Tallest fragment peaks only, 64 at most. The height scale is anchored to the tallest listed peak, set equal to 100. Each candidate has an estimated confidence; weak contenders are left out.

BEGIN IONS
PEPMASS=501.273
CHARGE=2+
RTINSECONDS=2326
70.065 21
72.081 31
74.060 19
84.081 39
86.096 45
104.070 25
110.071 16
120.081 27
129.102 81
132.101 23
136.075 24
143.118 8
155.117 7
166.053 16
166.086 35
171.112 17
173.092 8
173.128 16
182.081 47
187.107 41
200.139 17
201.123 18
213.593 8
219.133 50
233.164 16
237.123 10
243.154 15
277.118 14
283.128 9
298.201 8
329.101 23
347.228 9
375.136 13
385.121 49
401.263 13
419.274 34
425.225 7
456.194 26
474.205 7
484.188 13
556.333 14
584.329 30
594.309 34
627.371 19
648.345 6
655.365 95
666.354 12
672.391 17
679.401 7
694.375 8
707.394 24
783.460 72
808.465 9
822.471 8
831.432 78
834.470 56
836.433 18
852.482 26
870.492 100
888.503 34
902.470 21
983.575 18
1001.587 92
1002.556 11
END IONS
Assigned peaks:
72.081 imm V
74.060 imm T
84.081 imm K-NH3
86.096 imm L/I
110.071 imm H
120.081 imm F
143.118 a2
166.086 y1
171.112 b2
237.123 y2
694.375 y6
831.432 y7
902.470 y8
Interpretation: VAHDKITAF (prob. 0.98)
Modifications: none; Calculated mass: 1000.5342 Da; Share of listed intensity explained: 21%; Bond coverage: 5 of 8; Protein's organism: Homo sapiens; Order not shown by the fragments: D4-T7

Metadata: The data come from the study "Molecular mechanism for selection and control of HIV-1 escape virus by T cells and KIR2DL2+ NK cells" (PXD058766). Species listed for the study: Homo sapiens and Human immunodeficiency virus 1. Sample details: strain: CD4.221-C*12:02; material: B lymphoblastoid cells; treatment: HIV-1 NL4-3 infection; genotype: virus wild type; time: 3 days post infection; extract: HLA class I peptides (W6/32 immunoprecipitation); fraction: even fraction pool. There was no protease digestion in this experiment. These spectra were measured on Q Exactive HF.